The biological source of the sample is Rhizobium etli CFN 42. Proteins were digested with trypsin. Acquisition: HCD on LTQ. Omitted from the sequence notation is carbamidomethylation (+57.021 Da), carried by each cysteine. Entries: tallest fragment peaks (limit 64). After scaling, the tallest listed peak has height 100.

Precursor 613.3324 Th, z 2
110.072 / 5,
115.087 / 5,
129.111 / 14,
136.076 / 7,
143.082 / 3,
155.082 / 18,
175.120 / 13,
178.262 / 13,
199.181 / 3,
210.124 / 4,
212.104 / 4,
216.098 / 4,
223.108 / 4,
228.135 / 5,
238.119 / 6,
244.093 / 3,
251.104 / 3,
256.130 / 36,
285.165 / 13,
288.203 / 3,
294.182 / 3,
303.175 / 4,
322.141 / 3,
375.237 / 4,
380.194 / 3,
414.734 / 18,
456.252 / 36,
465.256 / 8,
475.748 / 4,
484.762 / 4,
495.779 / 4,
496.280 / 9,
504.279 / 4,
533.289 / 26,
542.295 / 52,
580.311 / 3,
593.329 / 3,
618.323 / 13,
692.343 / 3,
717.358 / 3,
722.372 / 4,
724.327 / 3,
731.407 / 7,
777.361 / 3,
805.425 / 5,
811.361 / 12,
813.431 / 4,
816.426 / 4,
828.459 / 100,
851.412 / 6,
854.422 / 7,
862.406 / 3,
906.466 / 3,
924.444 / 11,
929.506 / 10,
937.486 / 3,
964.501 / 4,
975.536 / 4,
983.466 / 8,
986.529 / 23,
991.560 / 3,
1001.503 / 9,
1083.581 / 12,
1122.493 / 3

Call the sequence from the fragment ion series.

A neutral mass of 1224.650 Da follows from the precursor at m/z 613.3324 with charge 2+.

y series, C-terminal residue first, counted from water plus a proton (19.018):
y1 175.120: +156.102 = R
y2 288.203: +113.083 = L/I
y3 375.237: +87.034 = S
y4 504.279: +129.042 = E
y5 618.323: +114.044 = N
y6 731.407: +113.084 = L/I
y7 828.459: +97.052 = P
y8 929.506: +101.047 = T
y9 986.529: +57.023 = G
y10 1083.581: +97.052 = P
Taking the last y ion from MH+ leaves 142.08 = possibly A + A

These singly charged ions give only part of the sequence: [142.08]PGTPLNESLR. Each L may be isoleucine.

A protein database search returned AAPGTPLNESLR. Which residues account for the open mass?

142.08 = AA (calculated 142.074)
Whole peptide: calculated 1224.646 Da, measured 1224.650.

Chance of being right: 99%
Peak labels:
* 115.087 = a2
* 143.082 = b2
* 155.082 = internal PG
* 175.120 = y1
* 216.098 = internal NE-CO
* 228.135 = internal LN
* 238.119 = internal PGT-H2O
* 244.093 = internal NE
* 256.130 = internal PGT
* 288.203 = y2
* 375.237 = y3
* 380.194 = b5-H2O
* 414.734 = y7++
* 456.252 = y8-H2O++
* 465.256 = y8++
* 484.762 = y9-H2O++
* 504.279 = y4
* 533.289 = y10-H2O++
* 542.295 = y10++
* 580.311 = internal PGTPLN
* 618.323 = y5
* 731.407 = y6
* 828.459 = y7
* 929.506 = y8
* 986.529 = y9
* 1083.581 = y10